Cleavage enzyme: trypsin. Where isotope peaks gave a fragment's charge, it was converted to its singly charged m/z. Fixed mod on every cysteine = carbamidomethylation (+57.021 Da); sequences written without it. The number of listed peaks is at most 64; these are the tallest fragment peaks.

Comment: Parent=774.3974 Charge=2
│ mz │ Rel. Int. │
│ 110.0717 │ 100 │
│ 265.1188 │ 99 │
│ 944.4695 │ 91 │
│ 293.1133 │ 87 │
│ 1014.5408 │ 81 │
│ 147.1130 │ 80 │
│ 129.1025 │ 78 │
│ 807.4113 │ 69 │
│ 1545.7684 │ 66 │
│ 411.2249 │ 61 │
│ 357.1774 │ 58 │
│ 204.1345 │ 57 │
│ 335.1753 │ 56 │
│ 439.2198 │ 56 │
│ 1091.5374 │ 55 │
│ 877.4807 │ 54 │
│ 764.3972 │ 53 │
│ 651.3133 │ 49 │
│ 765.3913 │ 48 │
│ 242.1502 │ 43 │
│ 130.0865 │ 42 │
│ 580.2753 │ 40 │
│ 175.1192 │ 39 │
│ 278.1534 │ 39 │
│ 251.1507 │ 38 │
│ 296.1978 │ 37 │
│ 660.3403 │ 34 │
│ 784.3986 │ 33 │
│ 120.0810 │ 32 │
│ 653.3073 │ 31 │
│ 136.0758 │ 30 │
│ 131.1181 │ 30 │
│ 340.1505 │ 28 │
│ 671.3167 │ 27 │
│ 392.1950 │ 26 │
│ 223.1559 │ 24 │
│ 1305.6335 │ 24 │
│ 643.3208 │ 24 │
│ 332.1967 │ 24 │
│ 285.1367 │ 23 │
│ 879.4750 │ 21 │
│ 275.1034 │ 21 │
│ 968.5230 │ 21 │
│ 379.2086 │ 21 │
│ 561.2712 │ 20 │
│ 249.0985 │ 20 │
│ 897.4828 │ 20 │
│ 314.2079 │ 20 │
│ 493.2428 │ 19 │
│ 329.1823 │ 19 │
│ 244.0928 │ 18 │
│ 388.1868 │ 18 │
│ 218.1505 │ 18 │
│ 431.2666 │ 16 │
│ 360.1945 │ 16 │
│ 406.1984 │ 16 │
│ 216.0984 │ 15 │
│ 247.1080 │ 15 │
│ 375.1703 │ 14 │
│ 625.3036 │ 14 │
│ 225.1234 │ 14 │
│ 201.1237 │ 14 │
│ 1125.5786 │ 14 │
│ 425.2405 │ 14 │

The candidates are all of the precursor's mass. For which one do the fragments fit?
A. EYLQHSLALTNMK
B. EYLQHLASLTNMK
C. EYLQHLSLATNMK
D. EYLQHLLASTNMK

D, i.e. EYLQHLLASTNMK. b and y ions with a match: 9 for A, 11 for B, 11 for C and 15 for D.

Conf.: 99%
Fragment matches: 110.0717 -> imm(H), 265.1188 -> a2+, 293.1133 -> b2+, 1014.5408 -> y9+, 147.1130 -> y1+, 129.1025 -> y1-H2O+, 877.4807 -> y8+, 764.3972 -> y7+, 651.3133 -> y6+, 765.3913 -> p-H2O++, 242.1502 -> internal-LQ, 130.0865 -> y1-NH3+, 580.2753 -> y5+, 278.1534 -> y2+, 251.1507 -> internal-HL, 784.3986 -> b6+, 653.3073 -> b5-H2O+, 136.0758 -> imm(Y), 671.3167 -> b5+, 392.1950 -> y3+, 223.1559 -> internal-HL-CO, 643.3208 -> a5+, 879.4750 -> b7-H2O+, 275.1034 -> b2-H2O+, 968.5230 -> b8+, 379.2086 -> internal-LQH, 897.4828 -> b7+, 493.2428 -> y4+, 388.1868 -> b3-H2O+, 406.1984 -> b3+, 216.0984 -> internal-TN, 375.1703 -> y3-NH3+, 1125.5786 -> y10-NH3+